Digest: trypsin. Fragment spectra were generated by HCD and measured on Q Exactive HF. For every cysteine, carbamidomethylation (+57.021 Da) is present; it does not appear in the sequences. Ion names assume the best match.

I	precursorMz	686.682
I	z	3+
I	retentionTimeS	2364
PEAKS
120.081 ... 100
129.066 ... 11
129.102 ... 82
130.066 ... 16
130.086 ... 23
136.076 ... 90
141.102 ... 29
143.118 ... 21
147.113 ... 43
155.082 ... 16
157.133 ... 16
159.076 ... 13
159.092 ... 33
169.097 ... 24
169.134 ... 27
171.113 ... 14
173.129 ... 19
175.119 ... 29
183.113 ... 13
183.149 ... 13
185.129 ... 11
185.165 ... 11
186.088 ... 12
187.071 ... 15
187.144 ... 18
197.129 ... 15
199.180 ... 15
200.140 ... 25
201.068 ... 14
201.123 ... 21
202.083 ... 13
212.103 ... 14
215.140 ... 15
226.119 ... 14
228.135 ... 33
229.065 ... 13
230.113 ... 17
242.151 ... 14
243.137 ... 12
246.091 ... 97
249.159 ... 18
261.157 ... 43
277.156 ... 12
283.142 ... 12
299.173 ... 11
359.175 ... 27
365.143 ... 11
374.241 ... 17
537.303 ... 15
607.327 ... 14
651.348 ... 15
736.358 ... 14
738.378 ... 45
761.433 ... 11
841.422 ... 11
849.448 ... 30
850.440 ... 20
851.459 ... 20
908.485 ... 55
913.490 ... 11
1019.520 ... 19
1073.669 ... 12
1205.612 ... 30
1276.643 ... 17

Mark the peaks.
m/z 147.113: y1+
m/z 261.157: y2+
m/z 374.241: y3+
m/z 537.303: y4+
m/z 651.348: y5+
m/z 738.378: y6+
m/z 851.459: y7+
m/z 908.485: y8+
m/z 850.440: y16++
m/z 246.091: b2+
m/z 359.175: b3+
m/z 129.102: y1-H2O+
m/z 130.086: y1-NH3+
m/z 1019.520: y9-NH3+
m/z 229.065: b2-NH3+
m/z 228.135: int(VGA)
m/z 299.173: int(QGL)
m/z 365.143: int(SNY)
m/z 136.076: immonium Y

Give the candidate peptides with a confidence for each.
#1 MNIYTVGAATQGLSNYLNK	99%

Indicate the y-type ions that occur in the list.
y1, y2, y3, y4, y5, y6, y7, y8 and y16.

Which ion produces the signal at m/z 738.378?
m/z 738.378 is y6+: the last 6 residues (SNYLNK), charge 1+.

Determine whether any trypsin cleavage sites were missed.
Missed cleavages: none.

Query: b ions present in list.
b2 and b3.